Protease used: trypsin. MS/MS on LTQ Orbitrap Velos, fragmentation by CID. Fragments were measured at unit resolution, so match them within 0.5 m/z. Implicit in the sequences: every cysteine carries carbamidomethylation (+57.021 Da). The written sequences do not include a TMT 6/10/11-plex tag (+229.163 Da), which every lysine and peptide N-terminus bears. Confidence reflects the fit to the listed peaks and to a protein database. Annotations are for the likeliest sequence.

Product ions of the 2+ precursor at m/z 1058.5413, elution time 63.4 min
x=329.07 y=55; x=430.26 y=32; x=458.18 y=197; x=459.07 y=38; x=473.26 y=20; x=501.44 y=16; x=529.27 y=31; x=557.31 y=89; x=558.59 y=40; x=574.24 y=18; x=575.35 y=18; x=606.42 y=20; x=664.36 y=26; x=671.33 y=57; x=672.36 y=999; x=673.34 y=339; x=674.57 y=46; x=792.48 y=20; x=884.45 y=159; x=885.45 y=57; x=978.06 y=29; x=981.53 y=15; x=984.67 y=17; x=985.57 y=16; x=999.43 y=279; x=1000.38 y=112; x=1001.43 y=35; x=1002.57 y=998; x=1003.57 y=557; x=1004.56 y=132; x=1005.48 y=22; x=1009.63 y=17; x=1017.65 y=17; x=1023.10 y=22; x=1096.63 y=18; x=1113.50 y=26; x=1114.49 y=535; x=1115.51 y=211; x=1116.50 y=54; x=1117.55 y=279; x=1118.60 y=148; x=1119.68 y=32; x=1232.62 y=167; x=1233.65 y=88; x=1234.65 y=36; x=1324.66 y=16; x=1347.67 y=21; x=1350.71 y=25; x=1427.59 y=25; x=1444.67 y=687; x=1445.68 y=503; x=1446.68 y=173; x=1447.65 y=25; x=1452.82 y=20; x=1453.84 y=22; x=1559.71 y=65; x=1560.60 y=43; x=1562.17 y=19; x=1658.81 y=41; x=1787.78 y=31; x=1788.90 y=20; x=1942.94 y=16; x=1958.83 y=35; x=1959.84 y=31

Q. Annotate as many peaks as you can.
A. b(1) 329.07; a(2) 430.26; b(2) 458.18; b(2) 13C 459.07; a(3) 529.27; b(3) 557.31; y(6) 664.36; b(4) 672.36; b(4) 13C 673.34; y(7) 792.48; b(6) 884.45; b(6) 13C 885.45; b(7)-H2O 981.53; b(7) 999.43; b(7) 13C 1000.38; y(9) 1002.57; y(9) 13C 1003.57; b(8) 1114.49; b(8) 13C 1115.51; y(10) 1117.55; y(10) 13C 1118.60; y(11) 1232.62; y(11) 13C 1233.65; b(10) 1324.66; y(12) 1347.67; y(13)-NH3 1427.59; y(13) 1444.67; y(13) 13C 1445.68; b(11) 1452.82; b(11) 13C 1453.84; y(14) 1559.71; y(14) 13C 1560.60; y(15) 1658.81; y(16) 1787.78; y(16) 13C 1788.90

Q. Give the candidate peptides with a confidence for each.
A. VEVDPDDDPLQYVGVAR
Assignment confidence: 99%